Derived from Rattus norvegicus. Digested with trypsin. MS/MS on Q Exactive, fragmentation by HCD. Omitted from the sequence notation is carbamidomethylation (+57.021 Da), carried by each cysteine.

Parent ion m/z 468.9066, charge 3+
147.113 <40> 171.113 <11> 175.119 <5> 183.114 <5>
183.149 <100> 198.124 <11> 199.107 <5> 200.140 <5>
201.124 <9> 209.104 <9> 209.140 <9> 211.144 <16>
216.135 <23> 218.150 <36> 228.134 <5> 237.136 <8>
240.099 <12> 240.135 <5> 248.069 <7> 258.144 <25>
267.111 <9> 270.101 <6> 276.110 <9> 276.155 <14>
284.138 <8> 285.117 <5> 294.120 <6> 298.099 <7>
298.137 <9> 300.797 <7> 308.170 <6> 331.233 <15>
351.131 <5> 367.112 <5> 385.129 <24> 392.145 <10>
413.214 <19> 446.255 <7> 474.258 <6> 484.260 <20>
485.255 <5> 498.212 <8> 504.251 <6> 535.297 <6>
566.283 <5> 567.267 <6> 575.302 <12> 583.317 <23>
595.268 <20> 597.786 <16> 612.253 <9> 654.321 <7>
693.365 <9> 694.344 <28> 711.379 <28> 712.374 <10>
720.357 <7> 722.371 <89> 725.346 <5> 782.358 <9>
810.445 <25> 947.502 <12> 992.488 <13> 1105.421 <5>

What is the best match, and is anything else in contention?
PISCHVQVAHEK - 0.99

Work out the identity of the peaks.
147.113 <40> [y1] 171.113 <11> [internal VA] 175.119 <5> [n/a] 183.114 <5> [internal IS-H2O]
183.149 <100> [a2] 198.124 <11> [n/a] 199.107 <5> [n/a] 200.140 <5> [internal VQ-CO]
201.124 <9> [internal IS] 209.104 <9> [internal AH] 209.140 <9> [internal HV-CO] 211.144 <16> [b2]
216.135 <23> [n/a] 218.150 <36> [n/a] 228.134 <5> [internal VQ] 237.136 <8> [internal HV]
240.099 <12> [n/a] 240.135 <5> [n/a] 248.069 <7> [internal SC] 258.144 <25> [y2-H2O]
267.111 <9> [internal HE] 270.101 <6> [internal CH-CO] 276.110 <9> [n/a] 276.155 <14> [y2]
284.138 <8> [n/a] 285.117 <5> [n/a] 294.120 <6> [n/a] 298.099 <7> [internal CH]
298.137 <9> [b5++] 300.797 <7> [n/a] 308.170 <6> [internal VAH] 331.233 <15> [n/a]
351.131 <5> [n/a] 367.112 <5> [n/a] 385.129 <24> [internal SCH] 392.145 <10> [n/a]
413.214 <19> [y3] 446.255 <7> [n/a] 474.258 <6> [y8++] 484.260 <20> [y4]
485.255 <5> [n/a] 498.212 <8> [internal ISCH] 504.251 <6> [n/a] 535.297 <6> [n/a]
566.283 <5> [y5-NH3] 567.267 <6> [a5] 575.302 <12> [n/a] 583.317 <23> [y5]
595.268 <20> [b5] 597.786 <16> [y10++] 612.253 <9> [n/a] 654.321 <7> [y11++]
693.365 <9> [y6-H2O] 694.344 <28> [b6] 711.379 <28> [y6] 712.374 <10> [n/a]
720.357 <7> [n/a] 722.371 <89> [n/a] 725.346 <5> [n/a] 782.358 <9> [n/a]
810.445 <25> [y7] 947.502 <12> [y8] 992.488 <13> [b9] 1105.421 <5> [n/a]

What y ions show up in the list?
y1, y2, y3, y4, y5, y6, y7, y8, y10 and y11.